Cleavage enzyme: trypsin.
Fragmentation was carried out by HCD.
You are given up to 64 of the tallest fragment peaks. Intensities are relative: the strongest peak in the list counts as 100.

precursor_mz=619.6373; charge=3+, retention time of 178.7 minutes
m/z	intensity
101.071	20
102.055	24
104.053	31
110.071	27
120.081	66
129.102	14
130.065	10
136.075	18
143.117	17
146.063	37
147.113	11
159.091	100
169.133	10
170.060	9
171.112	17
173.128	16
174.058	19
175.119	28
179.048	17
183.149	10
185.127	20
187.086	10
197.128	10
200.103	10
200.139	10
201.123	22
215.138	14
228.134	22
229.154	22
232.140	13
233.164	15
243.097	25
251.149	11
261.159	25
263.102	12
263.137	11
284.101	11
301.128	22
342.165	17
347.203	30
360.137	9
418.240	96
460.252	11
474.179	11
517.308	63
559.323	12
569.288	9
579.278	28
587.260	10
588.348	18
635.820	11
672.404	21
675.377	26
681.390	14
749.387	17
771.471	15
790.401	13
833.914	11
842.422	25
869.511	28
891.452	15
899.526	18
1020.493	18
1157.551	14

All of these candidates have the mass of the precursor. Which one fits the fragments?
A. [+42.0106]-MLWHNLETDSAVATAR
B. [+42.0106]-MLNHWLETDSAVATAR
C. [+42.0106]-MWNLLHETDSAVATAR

C, namely [+42.0106]-MWNLLHETDSAVATAR. b and y ions matched: 11 for A, 11 for B and 18 for C.

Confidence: 99%
Fragment matches: 102.06 (Imm-E); 104.05 (Imm-M); 110.07 (Imm-H); 143.12 (AV-CO internal); 146.06 (a1); 159.09 (Imm-W); 171.11 (AV internal); 174.06 (b1); 175.12 (y1); 200.14 (NL-CO internal); 228.13 (NL internal); 251.15 (LH internal); 301.13 (WN internal); 347.20 (y3); 360.14 (b2); 418.24 (y4); 474.18 (b3); 517.31 (y5); 579.28 (y11++); 587.26 (b4); 588.35 (y6); 635.82 (y12++); 675.38 (y7); 749.39 (y14++); 790.40 (y8); 833.91 (y15-NH3++); 842.42 (y15++); 891.45 (y9); 1020.49 (y10); 1157.55 (y11)